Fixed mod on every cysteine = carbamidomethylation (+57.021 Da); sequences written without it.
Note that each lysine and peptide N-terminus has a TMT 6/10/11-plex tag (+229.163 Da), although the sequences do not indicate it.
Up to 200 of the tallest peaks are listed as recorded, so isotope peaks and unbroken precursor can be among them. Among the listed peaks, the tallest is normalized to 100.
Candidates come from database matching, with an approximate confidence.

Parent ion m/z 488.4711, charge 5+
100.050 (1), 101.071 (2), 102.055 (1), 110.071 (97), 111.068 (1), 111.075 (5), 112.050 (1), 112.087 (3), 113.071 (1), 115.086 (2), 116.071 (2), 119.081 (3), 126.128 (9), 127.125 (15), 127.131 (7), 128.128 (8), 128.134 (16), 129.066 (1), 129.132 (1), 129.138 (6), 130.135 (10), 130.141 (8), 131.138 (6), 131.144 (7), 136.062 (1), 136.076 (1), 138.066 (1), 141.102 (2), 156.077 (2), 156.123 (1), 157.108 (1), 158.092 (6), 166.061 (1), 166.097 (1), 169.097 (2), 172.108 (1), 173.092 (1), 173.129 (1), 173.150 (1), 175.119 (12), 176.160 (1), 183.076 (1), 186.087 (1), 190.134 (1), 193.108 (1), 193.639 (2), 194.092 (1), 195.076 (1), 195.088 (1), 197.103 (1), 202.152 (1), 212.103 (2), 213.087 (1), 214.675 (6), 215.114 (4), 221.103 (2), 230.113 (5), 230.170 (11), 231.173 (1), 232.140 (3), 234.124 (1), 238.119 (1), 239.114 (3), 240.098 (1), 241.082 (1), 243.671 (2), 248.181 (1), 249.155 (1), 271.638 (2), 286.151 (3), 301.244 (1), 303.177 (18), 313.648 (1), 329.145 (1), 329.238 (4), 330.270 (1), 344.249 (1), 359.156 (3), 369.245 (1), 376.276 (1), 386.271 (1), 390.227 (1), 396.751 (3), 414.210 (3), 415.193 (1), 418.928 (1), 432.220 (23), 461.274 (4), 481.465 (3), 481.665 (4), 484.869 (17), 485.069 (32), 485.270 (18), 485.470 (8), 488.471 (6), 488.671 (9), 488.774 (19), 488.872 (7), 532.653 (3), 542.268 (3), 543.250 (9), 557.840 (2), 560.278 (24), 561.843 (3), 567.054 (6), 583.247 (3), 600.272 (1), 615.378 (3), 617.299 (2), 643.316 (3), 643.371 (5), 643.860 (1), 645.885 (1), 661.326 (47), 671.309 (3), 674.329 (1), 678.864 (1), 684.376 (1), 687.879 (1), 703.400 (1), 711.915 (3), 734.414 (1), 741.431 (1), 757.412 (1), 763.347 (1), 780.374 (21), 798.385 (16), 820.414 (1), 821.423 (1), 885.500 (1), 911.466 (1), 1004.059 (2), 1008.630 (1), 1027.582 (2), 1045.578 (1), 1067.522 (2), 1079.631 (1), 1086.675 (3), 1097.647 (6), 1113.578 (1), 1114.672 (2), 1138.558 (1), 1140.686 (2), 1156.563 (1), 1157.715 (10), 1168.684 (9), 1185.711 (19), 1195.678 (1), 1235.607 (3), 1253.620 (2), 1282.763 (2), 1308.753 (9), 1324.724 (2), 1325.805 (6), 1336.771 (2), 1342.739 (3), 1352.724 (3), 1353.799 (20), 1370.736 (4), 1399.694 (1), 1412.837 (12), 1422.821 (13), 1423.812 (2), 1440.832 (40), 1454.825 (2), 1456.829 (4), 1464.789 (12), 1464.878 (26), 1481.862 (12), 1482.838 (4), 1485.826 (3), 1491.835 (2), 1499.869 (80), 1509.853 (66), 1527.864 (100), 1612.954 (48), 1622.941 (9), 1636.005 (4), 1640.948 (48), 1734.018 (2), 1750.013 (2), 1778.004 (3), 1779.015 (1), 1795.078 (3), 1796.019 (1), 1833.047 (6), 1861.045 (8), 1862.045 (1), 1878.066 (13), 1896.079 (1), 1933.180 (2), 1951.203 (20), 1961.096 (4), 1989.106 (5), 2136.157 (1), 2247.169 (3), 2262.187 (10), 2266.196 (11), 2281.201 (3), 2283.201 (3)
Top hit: RQEGGKAPASSLHTQEAGR
ID confidence: 99%
Mods: only the fixed ones; Elemental formula: C96[13C]8H174N32[15N]2O33; Monoisotopic mass: 2437.3192 Da; Error: -0.0 ppm; Matched intensity: 78%; Species: Homo sapiens
Assigned peaks:
- immonium Q, 101.071
- immonium E, 102.055
- immonium H, 110.071
- immonium H M+1, 111.075
- immonium R-NH3, 112.087
- reporter ion, 126.128
- reporter ion, 127.125
- reporter ion, 127.131
- reporter ion, 128.128
- reporter ion, 128.134
- internal AG, 129.066
- reporter ion, 129.132
- reporter ion, 129.138
- reporter ion, 130.135
- reporter ion, 130.141
- reporter ion, 131.138
- reporter ion, 131.144
- internal AP-CO, 141.102
- y(1)-H2O, 157.108
- y(1)-NH3, 158.092
- internal AP, 169.097
- y(1), 175.119
- b(1)++, 193.639
- internal TQ-H2O, 212.103
- y(2)-NH3, 215.114
- internal HT-H2O, 221.103
- internal TQ, 230.113
- whole tag, 230.170
- whole tag M+1, 231.173
- y(2), 232.140
- internal HT, 239.114
- b(2)-NH3++, 249.155
- y(5)-H2O++, 271.638
- y(3)-NH3, 286.151
- y(3), 303.177
- internal QEA, 329.145
- internal TQE, 359.156
- b(1), 386.271
- y(4)-H2O, 414.210
- y(4)-NH3, 415.193
- y(4), 432.220
- precursor-H2O^5, 484.869
- precursor-NH3^5, 485.069
- precursor-NH3^5 M+1, 485.270
- precursor-NH3^5 M+2, 485.470
- precursor^5, 488.471
- precursor^5 M+1, 488.671
- precursor^5 M+2, 488.872
- y(5)-H2O, 542.268
- y(5)-NH3, 543.250
- b(6)++, 557.840
- y(5), 560.278
- a(3), 615.378
- y(6)-H2O, 643.316
- b(3), 643.371
- y(6), 661.326
- b(10)-H2O++, 711.915
- b(5), 757.412
- y(7)-H2O, 780.374
- y(7), 798.385
- y(8), 911.466
- b(15)++, 1004.059
- y(10)-H2O, 1067.522
- a(6), 1086.675
- b(6)-NH3, 1097.647
- b(6), 1114.672
- y(11)-H2O, 1138.558
- y(11), 1156.563
- a(7), 1157.715
- b(7)-NH3, 1168.684
- b(7), 1185.711
- y(12)-H2O, 1235.607
- y(12), 1253.620
- b(8), 1282.763
- a(9), 1325.805
- b(9)-NH3, 1336.771
- b(9), 1353.799
- a(10), 1412.837
- b(10)-H2O, 1422.821
- b(10)-H2O M+1, 1423.812
- b(10), 1440.832
- a(11), 1499.869
- b(11)-H2O, 1509.853
- b(11), 1527.864
- a(12), 1612.954
- b(12)-H2O, 1622.941
- b(12), 1640.948
- a(13), 1750.013
- b(13), 1778.004
- b(13) M+1, 1779.015
- b(14)-H2O, 1861.045
- b(14)-H2O M+1, 1862.045
- b(15)-H2O, 1989.106
- b(16), 2136.157
- b(18)-NH3, 2247.169

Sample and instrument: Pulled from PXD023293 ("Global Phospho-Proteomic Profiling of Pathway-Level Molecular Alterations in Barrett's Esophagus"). In terms of species, the sample is from Homo sapiens. Recorded for this sample: material: esophageal biopsy; multiplexed: Barrett's esophagus, paired adjacent normal and non-Barrett's control biopsies. The digestion used trypsin. Instrument for these spectra: Q Exactive HF-X. Fragment peaks have been charge-reduced to 1+ wherever their charge could be determined.